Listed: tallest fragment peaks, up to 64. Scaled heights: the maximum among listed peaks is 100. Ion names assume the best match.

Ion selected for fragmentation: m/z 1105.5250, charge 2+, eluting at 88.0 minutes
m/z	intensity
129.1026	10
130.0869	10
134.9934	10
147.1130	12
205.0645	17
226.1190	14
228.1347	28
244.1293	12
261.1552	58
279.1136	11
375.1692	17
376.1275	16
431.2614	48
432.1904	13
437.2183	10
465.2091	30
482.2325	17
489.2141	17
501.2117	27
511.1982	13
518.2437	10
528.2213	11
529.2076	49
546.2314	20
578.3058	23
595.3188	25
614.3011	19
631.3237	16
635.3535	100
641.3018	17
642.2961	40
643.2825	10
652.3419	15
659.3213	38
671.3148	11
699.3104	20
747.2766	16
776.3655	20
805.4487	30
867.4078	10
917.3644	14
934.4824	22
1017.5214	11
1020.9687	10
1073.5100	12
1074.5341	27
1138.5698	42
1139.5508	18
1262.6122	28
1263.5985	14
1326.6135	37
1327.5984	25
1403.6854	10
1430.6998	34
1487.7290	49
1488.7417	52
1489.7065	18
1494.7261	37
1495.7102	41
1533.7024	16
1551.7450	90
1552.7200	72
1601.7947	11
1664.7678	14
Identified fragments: y1 +K = 147.11; y2 +N = 261.16; y4 +GI = 431.26; y6 +GF = 635.35; y8 +GI = 805.45; y9 +E = 934.48; y11 +GM[+15.9949] = 1138.57; y13 +GM = 1326.61; y15 +PA = 1494.73; y16 +G = 1551.75; y16++ = 776.37; b3 +GIG = 228.13; b4 +M[+15.9949] = 375.17; b5 +G = 432.19; b6 +N = 546.23; b7 +I = 659.32; y1-H2O = 129.10; y1-NH3 = 130.09; y2-NH3 = 244.13; y13-CH4SO = 1262.61; y15-CH4SO = 1430.70; y16-CH4SO = 1487.73; y16-H2O = 1533.70; b6-CH4SO = 482.23; b6-H2O = 528.22; b6-NH3 = 529.21; b7-CH4SO = 595.32; b7-H2O = 641.30; b7-NH3 = 642.30; b8-CH4SO = 652.34; b8-NH3 = 699.31; b10-NH3 = 867.41; a7 = 631.32; int GM[+15.9949] = 205.06; int GPA = 226.12; int GM[+15.9949]GN = 376.13; y16-CH4SO iso1 = 1488.74
ID: GIGM[+15.9949]GNIGPAGMGM[+15.9949]EGIGFGINK
Posterior probability: 0.95
Mods: oxidation on M4 and oxidation on M14
Error: +1.1 ppm
Bonds covered: 14 of 22
Species: Homo sapiens
Measured neutral mass: 2209.035 Da
Order not fixed by the main ion series: G1-G3, P9-A10, G11-M12, G13-M14, G16-I17, G18-F19, G20-I21

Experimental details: Sample from Homo sapiens. The sample: strain: SNU-1; material: cells; health: stomach cancer; fraction: fraction 7. Digest: trypsin. Instrument = Q Exactive; fragmentation = HCD.